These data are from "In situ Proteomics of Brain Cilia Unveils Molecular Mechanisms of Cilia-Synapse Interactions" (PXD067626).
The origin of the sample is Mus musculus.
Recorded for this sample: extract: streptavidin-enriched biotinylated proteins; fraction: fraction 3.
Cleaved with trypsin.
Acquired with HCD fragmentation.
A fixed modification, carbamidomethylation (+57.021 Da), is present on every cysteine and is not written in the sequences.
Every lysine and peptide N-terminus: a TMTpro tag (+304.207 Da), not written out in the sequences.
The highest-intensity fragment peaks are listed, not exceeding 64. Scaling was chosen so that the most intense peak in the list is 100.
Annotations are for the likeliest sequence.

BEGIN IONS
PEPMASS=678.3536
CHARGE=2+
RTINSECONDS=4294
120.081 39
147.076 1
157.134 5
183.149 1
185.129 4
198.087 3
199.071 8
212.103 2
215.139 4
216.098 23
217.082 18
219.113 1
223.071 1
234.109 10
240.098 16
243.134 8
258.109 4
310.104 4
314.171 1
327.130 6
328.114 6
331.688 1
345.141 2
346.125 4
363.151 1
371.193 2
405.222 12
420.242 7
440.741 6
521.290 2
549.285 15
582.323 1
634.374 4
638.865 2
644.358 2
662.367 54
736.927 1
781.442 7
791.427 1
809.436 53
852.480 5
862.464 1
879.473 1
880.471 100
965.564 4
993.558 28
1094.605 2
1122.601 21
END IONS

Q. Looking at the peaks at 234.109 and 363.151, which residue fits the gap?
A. The separation is 129.042, consistent with glutamate (E) at residue mass 129.043.

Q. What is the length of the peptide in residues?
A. Length: 9 residues.

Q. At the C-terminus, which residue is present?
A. The residue is serine (S).

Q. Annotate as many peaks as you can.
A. y2 +QS 234.109; y3 +E 363.151; b1 +D 420.242; b2 +E 549.285; b3 +L 662.367; b4 +F 809.436; b5 +A 880.471; b6 +L 993.558; b7 +E 1122.601; y2-H2O 216.098; y2-NH3 217.082; y3-H2O 345.141; y3-NH3 346.125; b3-H2O 644.358; b4-H2O 791.427; b5-H2O 862.464; a2 521.290; a3 634.374; a4 781.442; a5 852.480; a6 965.564; a7 1094.605; AL-CO internal 157.134; AL internal 185.129; EL-CO internal 215.139; FA internal 219.113; EQ-H2O internal 240.098; EL internal 243.134; EQ internal 258.109; ALE internal 314.171; LEQ internal 371.193; immonium F 120.081

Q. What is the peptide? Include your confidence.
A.
* DELFALEQS [confident, 99%]